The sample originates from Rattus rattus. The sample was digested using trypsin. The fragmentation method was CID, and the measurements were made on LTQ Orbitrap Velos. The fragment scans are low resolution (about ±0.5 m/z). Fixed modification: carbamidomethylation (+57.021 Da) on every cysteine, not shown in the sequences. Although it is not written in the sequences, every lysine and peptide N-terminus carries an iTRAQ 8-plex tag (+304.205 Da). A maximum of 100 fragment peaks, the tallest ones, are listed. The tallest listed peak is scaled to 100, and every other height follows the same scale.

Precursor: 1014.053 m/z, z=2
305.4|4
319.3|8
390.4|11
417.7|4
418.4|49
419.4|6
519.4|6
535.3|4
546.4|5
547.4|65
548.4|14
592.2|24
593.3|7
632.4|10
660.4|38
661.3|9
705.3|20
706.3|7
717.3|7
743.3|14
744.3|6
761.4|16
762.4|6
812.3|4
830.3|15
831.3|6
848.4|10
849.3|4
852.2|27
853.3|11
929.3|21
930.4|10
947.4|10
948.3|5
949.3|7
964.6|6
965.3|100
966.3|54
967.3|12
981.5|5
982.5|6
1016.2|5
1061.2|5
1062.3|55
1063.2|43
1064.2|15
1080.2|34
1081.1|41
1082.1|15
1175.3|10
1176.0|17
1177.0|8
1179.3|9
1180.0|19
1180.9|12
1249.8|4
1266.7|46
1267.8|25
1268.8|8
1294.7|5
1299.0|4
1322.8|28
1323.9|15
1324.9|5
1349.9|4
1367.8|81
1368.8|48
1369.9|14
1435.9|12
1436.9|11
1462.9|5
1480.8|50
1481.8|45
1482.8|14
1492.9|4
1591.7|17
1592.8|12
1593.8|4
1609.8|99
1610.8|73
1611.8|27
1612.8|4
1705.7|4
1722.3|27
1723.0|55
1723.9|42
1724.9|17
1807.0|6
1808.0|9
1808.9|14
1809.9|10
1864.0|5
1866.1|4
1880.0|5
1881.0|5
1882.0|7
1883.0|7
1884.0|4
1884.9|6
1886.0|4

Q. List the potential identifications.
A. IEITSVDLFLGSESGR
Confidence: very high, 99%

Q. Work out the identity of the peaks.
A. y9 (965.3) | y15 (1609.8) | y13 (1367.8) | y15 13C (1610.8) | b2 (547.4) | y9 13C (966.3) | y14 (1480.8) | b1 (418.4) | y13 13C (1368.8) | y12 (1266.7) | y14 13C (1481.8) | b3 (660.4) | y10 (1080.2) | b9 (1322.8) | y8 (852.2) | y12 13C (1267.8) | y6 (592.2) | y7 (705.3) | y15-H2O (1591.7) | b4 (761.4) | b5-H2O (830.3) | b9 13C (1323.9) | b4-H2O (743.3) | b2 13C (548.4) | b10 (1435.9) | y15-H2O 13C (1592.8) | b10 13C (1436.9) | y8 13C (853.3) | a1 (390.4) | a3 (632.4) | b5 (848.4) | b6 or y9-H2O (947.4) | b3 13C (661.3) | y3 (319.3) | y7 13C (706.3) | y6 13C (593.3) | b1 13C (419.4) | a2 (519.4) | b5-H2O 13C (831.3) | b4-H2O 13C (744.3) | b4 13C (762.4) | a9 (1294.7) | y14-H2O (1462.9) | b11 (1492.9) | y5 (535.3) | b5 13C (849.3)

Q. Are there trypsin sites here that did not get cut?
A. No site was missed.